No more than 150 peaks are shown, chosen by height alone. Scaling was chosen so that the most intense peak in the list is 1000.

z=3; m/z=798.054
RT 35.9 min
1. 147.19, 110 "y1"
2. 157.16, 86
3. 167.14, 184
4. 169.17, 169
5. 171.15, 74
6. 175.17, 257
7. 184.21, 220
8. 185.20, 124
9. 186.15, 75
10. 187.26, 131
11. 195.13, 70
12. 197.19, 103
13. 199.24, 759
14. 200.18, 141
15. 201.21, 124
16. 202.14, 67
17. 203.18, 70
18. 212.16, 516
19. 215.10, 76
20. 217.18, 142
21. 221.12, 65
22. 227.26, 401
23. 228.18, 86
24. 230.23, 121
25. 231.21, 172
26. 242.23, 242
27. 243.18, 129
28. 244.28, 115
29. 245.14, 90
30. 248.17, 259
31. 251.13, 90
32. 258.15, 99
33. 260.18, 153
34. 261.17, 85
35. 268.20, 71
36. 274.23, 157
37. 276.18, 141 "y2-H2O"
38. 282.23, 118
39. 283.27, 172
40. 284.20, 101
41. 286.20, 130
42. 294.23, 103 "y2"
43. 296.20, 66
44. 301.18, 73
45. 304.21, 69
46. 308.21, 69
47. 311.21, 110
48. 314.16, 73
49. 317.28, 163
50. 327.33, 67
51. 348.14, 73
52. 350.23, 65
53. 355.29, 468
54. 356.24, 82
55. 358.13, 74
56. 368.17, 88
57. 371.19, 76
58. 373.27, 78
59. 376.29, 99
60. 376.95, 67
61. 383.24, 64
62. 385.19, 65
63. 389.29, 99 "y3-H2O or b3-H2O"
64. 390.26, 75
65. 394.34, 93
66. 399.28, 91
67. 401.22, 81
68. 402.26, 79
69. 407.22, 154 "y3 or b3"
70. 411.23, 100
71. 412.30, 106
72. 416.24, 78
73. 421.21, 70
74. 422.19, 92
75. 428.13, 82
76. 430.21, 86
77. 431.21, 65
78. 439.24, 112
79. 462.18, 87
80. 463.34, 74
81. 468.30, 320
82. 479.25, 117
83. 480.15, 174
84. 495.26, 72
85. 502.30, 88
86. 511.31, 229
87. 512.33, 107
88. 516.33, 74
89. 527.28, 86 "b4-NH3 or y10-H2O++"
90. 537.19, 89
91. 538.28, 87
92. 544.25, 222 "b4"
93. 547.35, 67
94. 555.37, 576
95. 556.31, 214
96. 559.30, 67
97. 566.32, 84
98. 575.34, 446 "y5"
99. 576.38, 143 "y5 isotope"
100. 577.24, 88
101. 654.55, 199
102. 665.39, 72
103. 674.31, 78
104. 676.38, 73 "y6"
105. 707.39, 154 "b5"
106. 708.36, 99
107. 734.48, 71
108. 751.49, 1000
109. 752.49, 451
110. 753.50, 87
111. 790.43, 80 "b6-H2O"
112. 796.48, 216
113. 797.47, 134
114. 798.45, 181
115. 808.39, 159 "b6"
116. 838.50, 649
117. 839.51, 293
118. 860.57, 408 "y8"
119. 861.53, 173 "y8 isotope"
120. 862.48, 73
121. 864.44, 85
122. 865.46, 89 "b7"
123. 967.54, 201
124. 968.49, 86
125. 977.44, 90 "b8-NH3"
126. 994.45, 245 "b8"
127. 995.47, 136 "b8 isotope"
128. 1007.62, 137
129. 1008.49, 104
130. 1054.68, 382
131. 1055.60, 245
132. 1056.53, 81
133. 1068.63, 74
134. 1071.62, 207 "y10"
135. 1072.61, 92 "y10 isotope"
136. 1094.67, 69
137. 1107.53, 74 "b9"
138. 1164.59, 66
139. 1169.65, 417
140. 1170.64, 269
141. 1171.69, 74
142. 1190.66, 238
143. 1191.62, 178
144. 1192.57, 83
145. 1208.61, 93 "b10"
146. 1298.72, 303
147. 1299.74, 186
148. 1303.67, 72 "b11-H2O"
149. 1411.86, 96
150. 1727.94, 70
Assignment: NEYHYTGELTIPNPSTPALM[+15.9949]K, confident, 99%
Theoretical neutral mass: 2391.1417 Da
Cleavages seen: 13 of 20
Taxon: Apis mellifera
Neutral mass: 2391.140 Da
Order not shown by the fragments: N1-H4, P12-N13, P14-S15, P17-L19

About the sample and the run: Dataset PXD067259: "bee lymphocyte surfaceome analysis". The origin of the sample is Apis mellifera. Experimental condition: material: hemocytes; extract: cell-surface tryptic shaving peptides. Digestion of the proteins employed trypsin. Instrument used: Orbitrap Exploris 240. Fragmentation used: HCD. The fragment scans are low resolution (about ±0.5 m/z).